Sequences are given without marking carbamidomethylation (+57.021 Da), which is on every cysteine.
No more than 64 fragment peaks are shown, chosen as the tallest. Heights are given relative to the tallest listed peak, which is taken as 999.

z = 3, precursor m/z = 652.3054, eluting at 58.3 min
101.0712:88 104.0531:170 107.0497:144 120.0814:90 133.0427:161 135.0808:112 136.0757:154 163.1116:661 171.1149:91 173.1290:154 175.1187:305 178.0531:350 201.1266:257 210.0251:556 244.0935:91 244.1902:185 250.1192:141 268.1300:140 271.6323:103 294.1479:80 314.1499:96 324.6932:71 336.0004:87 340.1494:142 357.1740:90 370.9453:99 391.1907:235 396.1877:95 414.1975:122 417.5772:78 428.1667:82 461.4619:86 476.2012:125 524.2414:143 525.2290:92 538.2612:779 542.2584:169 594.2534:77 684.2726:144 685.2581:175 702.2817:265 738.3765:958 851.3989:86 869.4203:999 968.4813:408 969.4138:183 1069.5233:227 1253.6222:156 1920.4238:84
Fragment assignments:
- y1 +R, 175.1187
- y3 +TD, 391.1907
- y4 +F, 538.2612
- y6 +SL, 738.3765
- y7 +M, 869.4203
- y8 +V, 968.4813
- y9 +T, 1069.5233
- y11 +PS, 1253.6222
- b2 +QD, 244.0935
- b3 +L, 357.1740
- b4 +G, 414.1975
- b5 +Q, 542.2584
- b6 +C, 702.2817
- y7-H2O, 851.3989
- b3-NH3, 340.1494
- b4-H2O, 396.1877
- b5-H2O, 524.2414
- b5-NH3, 525.2290
- b6-H2O, 684.2726
- b6-NH3, 685.2581
- b9-H2O, 969.4138
- a1, 101.0712
- imm(M), 104.0531
- imm(F), 120.0814
- imm(C(cam)), 133.0427
Best hit: QDLGQCPSTVMSLFTDR (near certain, 99%)
Mods: only the fixed ones | Formula: C81H131N23O29S2 | Matched intensity: 61% | Observed mass: 1953.894 Da | Residues the ladder does not order: Q1-D2, P7-S8, S12-L13, T15-D16

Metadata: Protein cleavage by trypsin. Tandem mass spectra were obtained on Q Exactive by means of HCD fragmentation.